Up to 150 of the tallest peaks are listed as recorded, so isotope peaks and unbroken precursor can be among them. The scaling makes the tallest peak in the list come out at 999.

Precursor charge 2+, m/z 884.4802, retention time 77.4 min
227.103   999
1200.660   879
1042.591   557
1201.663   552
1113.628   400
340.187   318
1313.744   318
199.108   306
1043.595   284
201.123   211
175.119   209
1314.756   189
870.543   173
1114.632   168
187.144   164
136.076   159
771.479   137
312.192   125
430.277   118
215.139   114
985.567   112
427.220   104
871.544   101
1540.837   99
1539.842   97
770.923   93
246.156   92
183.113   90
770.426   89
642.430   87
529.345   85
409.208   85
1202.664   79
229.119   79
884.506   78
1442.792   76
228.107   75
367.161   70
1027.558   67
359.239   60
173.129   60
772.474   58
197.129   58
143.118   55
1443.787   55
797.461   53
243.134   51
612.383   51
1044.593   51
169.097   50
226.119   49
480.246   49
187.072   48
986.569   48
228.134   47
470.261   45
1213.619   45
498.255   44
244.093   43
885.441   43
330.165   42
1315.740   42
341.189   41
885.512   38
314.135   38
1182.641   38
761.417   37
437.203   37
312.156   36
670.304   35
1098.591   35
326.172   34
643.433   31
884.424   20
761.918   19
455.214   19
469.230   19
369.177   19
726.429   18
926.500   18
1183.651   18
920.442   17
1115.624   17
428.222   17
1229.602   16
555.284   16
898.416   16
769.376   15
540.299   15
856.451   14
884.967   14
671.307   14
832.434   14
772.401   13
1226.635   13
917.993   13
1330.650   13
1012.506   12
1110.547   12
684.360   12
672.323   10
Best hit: EVPEIASGDVEIVAIAR
Confidence: 75%
Next best: EVPEISAGDVEIVAIAR (prob. 20%)
Matched peaks under the best match: 175.119 -> y1 | 197.129 -> int(VP) | 199.108 -> int(PE-CO) | 201.123 -> a2 | 215.139 -> int(EI-CO) | 227.103 -> int(PE) | 228.107 -> int(PE) M+1 | 229.119 -> b2 | 243.134 -> int(EI) | 246.156 -> y2 | 326.172 -> b3 | 340.187 -> int(PEI) | 341.189 -> int(PEI) M+1 | 359.239 -> y3 | 427.220 -> a4 | 428.222 -> a4 M+1 | 430.277 -> y4 | 437.203 -> b4-H2O | 455.214 -> b4 | 498.255 -> int(PEIAS) | 529.345 -> y5 | 642.430 -> y6 | 643.433 -> y6 M+1 | 761.417 -> y15-H2O^2 | 761.918 -> y15-H2O^2 M+1 | 770.426 -> y15^2 | 770.923 -> y15^2 M+1 | 771.479 -> y7 | 870.543 -> y8 | 871.544 -> y8 M+1 | 898.416 -> b9 | 985.567 -> y9 | 986.569 -> y9 M+1 | 1042.591 -> y10 | 1043.595 -> y10 M+1 | 1044.593 -> y10 M+2 | 1182.641 -> y12-H2O | 1183.651 -> y12-H2O M+1 | 1200.660 -> y12 | 1201.663 -> y12 M+1 | 1202.664 -> y12 M+2 | 1313.744 -> y13 | 1314.756 -> y13 M+1 | 1442.792 -> y14 | 1443.787 -> y14 M+1 | 1539.842 -> y15 | 1540.837 -> y15 M+1

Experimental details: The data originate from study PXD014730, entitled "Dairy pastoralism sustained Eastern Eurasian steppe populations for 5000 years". The sample: organism: Homo sapiens (ancient); material: dental calculus; extract: demineralized, SP3 protein extraction. Enzyme: trypsin. Tandem mass spectra were obtained on Q Exactive.